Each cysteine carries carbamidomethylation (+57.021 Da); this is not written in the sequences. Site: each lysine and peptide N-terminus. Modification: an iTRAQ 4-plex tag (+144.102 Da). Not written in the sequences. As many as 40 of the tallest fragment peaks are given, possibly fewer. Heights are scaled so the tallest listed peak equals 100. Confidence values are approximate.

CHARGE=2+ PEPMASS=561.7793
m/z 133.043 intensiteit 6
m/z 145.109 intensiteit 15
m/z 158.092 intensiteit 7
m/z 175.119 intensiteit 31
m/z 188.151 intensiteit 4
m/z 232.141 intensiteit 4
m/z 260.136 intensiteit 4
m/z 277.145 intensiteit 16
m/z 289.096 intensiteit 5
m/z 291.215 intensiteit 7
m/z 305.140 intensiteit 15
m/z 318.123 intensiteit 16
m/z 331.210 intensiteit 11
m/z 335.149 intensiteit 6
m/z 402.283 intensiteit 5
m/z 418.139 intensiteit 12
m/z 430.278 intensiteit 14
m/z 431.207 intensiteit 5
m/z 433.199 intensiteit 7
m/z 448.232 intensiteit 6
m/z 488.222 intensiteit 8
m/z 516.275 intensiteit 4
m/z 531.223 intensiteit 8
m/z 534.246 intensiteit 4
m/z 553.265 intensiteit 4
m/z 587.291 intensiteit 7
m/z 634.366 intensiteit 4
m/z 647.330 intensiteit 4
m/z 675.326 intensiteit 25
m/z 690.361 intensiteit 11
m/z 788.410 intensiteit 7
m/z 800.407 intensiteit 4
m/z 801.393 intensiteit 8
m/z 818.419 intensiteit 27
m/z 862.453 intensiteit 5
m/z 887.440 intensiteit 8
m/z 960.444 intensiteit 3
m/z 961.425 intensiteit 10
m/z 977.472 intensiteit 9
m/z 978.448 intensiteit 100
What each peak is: 175.119 y1 +R | 335.149 y2 +C | 448.232 y3 +L | 690.361 y5 +EL | 818.419 y6 +Q | 305.140 b1 +C | 433.199 b2 +Q | 675.326 b4 +EL | 788.410 b5 +L | 158.092 y1-NH3 | 318.123 y2-NH3 | 431.207 y3-NH3 | 800.407 y6-H2O | 801.393 y6-NH3 | 277.145 a1 | 534.246 a3 | 647.330 a4 | 553.265 precursor-NH3²⁺ | 133.043 imm(C(cam)) | 145.109 intact tag
Proposed peptide: CQELLCR
Conf.: secure
Calculated mass: 1121.5443 Da | Mass error: -0.3 ppm | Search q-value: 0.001 | Organism: Mus musculus

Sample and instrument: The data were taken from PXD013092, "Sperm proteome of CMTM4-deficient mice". Source species: Mus musculus. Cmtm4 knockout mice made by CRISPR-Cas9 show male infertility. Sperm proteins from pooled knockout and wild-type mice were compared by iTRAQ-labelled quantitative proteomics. Experimental condition: material: sperm; itraq mix: Cmtm4 knockout and wild type. The protease here was trypsin. Instrument | Q Exactive.